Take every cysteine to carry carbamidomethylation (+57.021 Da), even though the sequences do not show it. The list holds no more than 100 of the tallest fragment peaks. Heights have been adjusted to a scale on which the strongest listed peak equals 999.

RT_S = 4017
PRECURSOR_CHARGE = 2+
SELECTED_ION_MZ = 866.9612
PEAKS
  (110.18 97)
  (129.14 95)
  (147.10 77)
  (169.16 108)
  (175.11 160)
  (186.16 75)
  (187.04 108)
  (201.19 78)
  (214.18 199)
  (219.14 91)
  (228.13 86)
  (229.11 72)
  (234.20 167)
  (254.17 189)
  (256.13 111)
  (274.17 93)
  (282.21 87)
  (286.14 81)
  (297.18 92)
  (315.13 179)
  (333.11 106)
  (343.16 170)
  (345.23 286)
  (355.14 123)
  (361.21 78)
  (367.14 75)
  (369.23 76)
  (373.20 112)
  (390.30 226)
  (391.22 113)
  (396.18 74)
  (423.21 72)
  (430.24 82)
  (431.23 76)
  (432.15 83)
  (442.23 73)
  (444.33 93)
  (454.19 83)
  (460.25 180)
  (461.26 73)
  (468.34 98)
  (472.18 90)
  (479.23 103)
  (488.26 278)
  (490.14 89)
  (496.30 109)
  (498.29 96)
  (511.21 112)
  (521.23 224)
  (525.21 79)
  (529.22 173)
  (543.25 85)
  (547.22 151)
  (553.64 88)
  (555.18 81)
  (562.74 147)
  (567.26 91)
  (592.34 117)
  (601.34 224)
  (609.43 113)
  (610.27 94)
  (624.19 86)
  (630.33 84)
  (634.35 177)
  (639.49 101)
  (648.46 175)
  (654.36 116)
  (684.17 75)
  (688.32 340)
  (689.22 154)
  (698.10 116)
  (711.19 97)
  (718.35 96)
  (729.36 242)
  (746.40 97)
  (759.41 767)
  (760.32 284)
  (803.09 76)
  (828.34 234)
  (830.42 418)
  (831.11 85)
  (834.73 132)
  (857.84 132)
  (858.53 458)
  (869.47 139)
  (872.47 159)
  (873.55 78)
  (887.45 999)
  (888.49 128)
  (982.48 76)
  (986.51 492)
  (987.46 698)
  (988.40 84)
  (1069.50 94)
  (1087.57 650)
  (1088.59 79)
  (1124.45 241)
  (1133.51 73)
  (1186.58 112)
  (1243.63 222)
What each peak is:
ion	m/z
y1 +K	147.10
y2 +S	234.20
y4 +GV	390.30
y5 +M	521.23
y6 +L	634.35
y8 +PV	830.42
y9 +G	887.45
y9(2+)	444.33
y10 +V	986.51
y11 +T	1087.57
y12 +V	1186.58
y13 +G	1243.63
b2 +VS	187.04
b3 +S	274.17
b4 +S	361.21
b5 +E	490.14
b6 +G	547.22
y3-H2O	315.13
y4-NH3	373.20
y9-H2O	869.47
b3-H2O	256.13
b4-H2O	343.16
b5-H2O	472.18
b6-H2O	529.22
b8-H2O	729.36
b9-H2O	828.34
b11-H2O	982.48
y3 or a4	333.11
prec-H2O(2+)	857.84
y9 iso1	888.49
y11 iso1	1088.59
Plausible peptides:
1. VSSSEGVTVGPVLMGVSK (0.99)
Molecular formula: C74H129N19O26S | Theoretical neutral mass: 1731.9077 Da | Mass error: +0.1 ppm | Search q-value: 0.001 | Order taken from the database: V1-S2, P11-V12, G15-V16

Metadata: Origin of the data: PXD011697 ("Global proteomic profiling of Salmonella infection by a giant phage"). The sample was prepared from Salmonella phage SPN3US. Sample conditions: material: cells; medium: M9CA medium with glucose. Digest: trypsin. Measurements were performed with Orbitrap Fusion Lumos as the instrument. Fragment m/z values are accurate only to about 0.5.